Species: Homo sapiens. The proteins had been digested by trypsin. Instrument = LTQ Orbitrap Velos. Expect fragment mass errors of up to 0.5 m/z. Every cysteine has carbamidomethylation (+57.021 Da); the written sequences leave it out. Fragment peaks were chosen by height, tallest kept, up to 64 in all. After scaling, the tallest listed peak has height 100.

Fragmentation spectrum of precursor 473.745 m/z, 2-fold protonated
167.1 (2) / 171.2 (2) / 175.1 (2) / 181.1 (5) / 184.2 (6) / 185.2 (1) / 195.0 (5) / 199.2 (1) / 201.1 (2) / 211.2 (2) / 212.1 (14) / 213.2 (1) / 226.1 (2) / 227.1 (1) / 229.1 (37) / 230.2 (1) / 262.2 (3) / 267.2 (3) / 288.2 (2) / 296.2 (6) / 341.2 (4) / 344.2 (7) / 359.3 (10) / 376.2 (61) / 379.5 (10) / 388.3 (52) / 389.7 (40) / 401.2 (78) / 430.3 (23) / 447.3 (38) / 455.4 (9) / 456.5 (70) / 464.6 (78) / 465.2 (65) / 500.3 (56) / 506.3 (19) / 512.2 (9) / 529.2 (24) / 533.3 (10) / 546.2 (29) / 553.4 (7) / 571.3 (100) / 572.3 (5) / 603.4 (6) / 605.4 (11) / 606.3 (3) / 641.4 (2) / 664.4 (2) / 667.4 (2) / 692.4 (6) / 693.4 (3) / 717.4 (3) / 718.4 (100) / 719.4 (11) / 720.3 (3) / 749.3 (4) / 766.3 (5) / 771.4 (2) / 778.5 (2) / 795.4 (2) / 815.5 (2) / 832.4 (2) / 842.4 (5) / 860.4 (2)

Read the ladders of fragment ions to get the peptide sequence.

The precursor m/z of 473.745 at charge 2+ translates to a neutral mass of 945.475 Da.

y-ion ladder, read starting at the C-terminus, from H2O plus a proton (19.018):
y? 181.1: +162.1 = a stretch that the mass alone does not identify
y? 344.2: +163.1 = Y
y? 401.2: +57.0 = G
y? 500.3: +99.1 = V
y? 571.3: +71.0 = A
y? 718.4: +147.1 = F
y? 832.4: +114.0 = N
From the last y ion to the whole peptide (MH+): 114.1 = N

Series: b; read from: N-terminus; start: a proton (1.007):
b2 229.1: +228.1 = a gap that could be D + L/I, or E + V, or M + P, or N + N
b3 376.2: +147.1 = F
b4 447.3: +71.1 = A
b5 546.2: +98.9 = V
b6 603.4: +57.2 = G
b7 766.3: +162.9 = Y
What is left from the last b ion to MH+ less water: 162.2 = a stretch that the mass alone does not identify

Putting the steps together: NNFAVGY{162.1}. This is not a full sequence.

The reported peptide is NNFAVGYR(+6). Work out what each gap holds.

Gap 162.1 -> R(+6) (162.121)
Peptide mass: 945.476 Da (calculated).

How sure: 0.99
Peaks accounted for:
181.1 → y1
344.2 → y2
401.2 → y3
500.3 → y4
571.3 → y5
718.4 → y6
832.4 → y7
229.1 → b2
376.2 → b3
447.3 → b4
546.2 → b5
603.4 → b6
766.3 → b7
553.4 → y5-H2O
815.5 → y7-NH3
211.2 → b2-H2O
212.1 → b2-NH3
359.3 → b3-NH3
430.3 → b4-NH3
529.2 → b5-NH3
749.3 → b7-NH3
201.1 → a2
464.6 → prec-H2O++
572.3 → y5 isotope
719.4 → y6 isotope